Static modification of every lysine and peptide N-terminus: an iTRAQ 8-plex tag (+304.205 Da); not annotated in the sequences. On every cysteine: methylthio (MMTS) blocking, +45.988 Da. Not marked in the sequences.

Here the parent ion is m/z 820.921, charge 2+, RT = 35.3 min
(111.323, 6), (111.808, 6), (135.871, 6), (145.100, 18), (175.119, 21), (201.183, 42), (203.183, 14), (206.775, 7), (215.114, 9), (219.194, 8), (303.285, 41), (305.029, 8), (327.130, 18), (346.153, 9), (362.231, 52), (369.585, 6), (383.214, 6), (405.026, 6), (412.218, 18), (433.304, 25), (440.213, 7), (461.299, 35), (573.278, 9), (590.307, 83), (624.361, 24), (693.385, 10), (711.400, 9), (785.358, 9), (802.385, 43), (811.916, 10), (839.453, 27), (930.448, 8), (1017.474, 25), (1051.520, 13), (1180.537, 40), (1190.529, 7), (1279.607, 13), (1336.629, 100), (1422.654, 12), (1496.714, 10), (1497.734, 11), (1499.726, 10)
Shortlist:
1. GVYSQPDNIMGR	high
Modifications: only the fixed ones | Residues the ladder does not order: P6-D7, N8-G11
Peaks accounted for: y(1) 175.12; y(2)-NH3 215.11; internal-PDN 327.13; y(3)-NH3 346.15; b(1) 362.23; a(2) 433.30; internal-PDNI 440.21; b(2) 461.30; y(5)-NH3 573.28; y(5) 590.31; b(3) 624.36; b(4)-H2O 693.39; b(4) 711.40; y(7)-NH3 785.36; y(7) 802.39; precursor-H2O++ 811.92; b(5) 839.45; y(8) 930.45; y(9) 1017.47; b(7) 1051.52; y(10) 1180.54; y(11) 1279.61

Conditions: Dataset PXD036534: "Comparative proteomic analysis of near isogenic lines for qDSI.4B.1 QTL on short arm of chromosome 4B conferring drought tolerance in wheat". Organism(s): Triticum aestivum. Sample conditions: strain: near-isogenic line pair qDSI.4B.1-8; material: flag leaf; time: 7 days after anthesis; fraction: 8. The protein sample was treated with trypsin for digestion. The data come from Q Exactive HF.